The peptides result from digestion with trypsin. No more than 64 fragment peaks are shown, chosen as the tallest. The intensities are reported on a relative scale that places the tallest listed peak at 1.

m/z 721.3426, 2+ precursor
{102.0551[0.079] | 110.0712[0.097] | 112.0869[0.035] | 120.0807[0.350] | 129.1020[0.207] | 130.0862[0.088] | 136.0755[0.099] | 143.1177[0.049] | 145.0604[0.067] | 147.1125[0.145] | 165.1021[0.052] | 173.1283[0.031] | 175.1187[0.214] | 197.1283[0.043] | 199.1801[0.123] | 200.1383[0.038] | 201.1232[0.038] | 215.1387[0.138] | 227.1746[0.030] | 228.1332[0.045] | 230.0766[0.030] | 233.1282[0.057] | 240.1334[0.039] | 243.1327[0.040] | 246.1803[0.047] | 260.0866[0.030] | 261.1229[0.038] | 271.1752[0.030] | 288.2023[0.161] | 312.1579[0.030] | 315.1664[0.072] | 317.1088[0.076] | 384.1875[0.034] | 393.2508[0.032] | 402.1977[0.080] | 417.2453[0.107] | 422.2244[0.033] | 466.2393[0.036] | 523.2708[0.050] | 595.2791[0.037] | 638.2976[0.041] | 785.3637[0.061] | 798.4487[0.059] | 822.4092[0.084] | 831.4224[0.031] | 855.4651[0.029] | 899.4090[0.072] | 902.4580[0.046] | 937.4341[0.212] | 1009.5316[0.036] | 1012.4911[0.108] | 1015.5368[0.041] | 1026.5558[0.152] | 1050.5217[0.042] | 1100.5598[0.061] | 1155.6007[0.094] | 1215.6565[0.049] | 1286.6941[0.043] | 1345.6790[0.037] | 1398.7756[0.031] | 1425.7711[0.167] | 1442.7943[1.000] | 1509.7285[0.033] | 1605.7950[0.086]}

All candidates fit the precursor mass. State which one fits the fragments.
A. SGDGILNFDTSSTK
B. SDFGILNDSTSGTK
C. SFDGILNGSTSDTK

Answer: A

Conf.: 99%
Peak annotations: 120.0807 = F immonium | 129.1020 = y1-H2O | 130.0862 = y1-NH3 | 145.0604 = b2 | 147.1125 = y1 | 230.0766 = int GDG | 260.0866 = b3 | 317.1088 = b4 | 422.2244 = y4 | 523.2708 = y5 | 638.2976 = y6 | 785.3637 = y7 | 899.4090 = y8 | 1012.4911 = y9
Probable co-eluting peptide: RATVLAGELDELR (2+), giving 175.1187 = y1 | 288.2023 = y2 | 417.2453 = y3 | 798.4487 = b8 | 831.4224 = y7 | 902.4580 = y8 | 1015.5368 = y9 | 1026.5558 = b10 | 1155.6007 = b11 | 1215.6565 = y11 | 1286.6941 = y12